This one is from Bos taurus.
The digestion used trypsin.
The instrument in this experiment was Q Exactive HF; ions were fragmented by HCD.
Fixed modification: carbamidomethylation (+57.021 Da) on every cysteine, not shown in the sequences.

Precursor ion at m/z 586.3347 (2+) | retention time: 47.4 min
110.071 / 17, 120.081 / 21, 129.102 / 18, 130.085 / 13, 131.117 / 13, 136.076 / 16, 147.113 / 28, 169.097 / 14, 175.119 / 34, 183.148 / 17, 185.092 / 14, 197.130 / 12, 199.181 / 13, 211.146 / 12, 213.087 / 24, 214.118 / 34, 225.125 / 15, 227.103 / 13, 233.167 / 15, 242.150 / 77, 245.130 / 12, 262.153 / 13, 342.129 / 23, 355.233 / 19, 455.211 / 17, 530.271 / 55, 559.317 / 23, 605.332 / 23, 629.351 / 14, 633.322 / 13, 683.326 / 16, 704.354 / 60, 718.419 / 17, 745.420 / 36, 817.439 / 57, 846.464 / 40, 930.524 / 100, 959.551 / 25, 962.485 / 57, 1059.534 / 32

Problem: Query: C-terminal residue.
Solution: R, that is, arginine.

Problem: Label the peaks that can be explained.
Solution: 175.119 = y1, 262.153 = y2, 633.322 = y5, 704.354 = y6, 817.439 = y7, 930.524 = y8, 242.150 = b2, 355.233 = b3, 225.125 = b2-17

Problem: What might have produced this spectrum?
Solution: LQLIAELESR
ID confidence: 99%
Other contenders: none
Likely interfering peptide: VNLTSVLEAAR/2 at m/z 586.84, with 214.118 = b2, 559.317 = y5, 745.420 = y7, 846.464 = y8, 959.551 = y9